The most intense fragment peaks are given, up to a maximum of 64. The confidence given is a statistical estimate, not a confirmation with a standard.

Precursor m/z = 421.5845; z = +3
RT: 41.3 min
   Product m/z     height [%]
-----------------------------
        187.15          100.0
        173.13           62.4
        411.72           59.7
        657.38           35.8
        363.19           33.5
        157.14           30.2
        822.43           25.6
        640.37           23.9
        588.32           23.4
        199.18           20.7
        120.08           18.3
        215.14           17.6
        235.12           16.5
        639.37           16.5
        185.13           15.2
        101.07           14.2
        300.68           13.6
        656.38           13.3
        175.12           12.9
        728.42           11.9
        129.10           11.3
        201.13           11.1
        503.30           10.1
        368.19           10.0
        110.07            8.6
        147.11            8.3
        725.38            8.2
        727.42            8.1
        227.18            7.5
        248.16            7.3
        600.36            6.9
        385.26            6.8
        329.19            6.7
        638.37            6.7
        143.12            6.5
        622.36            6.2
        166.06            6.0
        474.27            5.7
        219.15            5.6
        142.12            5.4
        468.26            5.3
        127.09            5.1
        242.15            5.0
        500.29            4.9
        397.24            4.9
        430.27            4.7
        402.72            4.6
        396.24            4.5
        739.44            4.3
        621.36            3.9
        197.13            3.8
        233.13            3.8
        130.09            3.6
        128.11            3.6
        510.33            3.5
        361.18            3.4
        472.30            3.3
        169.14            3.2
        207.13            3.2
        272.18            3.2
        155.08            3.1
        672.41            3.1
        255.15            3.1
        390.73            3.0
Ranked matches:
1) TIILPHNIADR, secure, 99%
Formula: C56H95N17O16 | Matched intensity: 38% | Bond coverage: 8 of 10 | Protein match: Catabolite control protein A (ccpA, A0A4R9CF12) | Position in protein: 319-329 | Protein's organism: Carnobacterium divergens | Order not shown by the fragments: T1-I2, A9-D10
Assignments:
175.12 → y1
361.18 → y3
474.27 → y4
588.32 → y5
725.38 → y6
363.19 → y6^2
822.43 → y7
411.72 → y7^2
468.26 → y8^2
215.14 → b2
402.72 → y7-H2O^2
197.13 → b2-H2O
187.15 → a2
110.07 → Imm-H
Likely also present: IAGVDIPR/2 at m/z 420.76, with b2 185.13, b3 242.15, y3 385.26, y4 500.29, y6 656.38, y7 727.42

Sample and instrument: Sample details: material: bacterial cells; medium: meat simulation medium; time: exponential growth phase. The digesting enzyme was trypsin. The mass spectrometer used was Q Exactive HF-X, with HCD as the fragmentation method.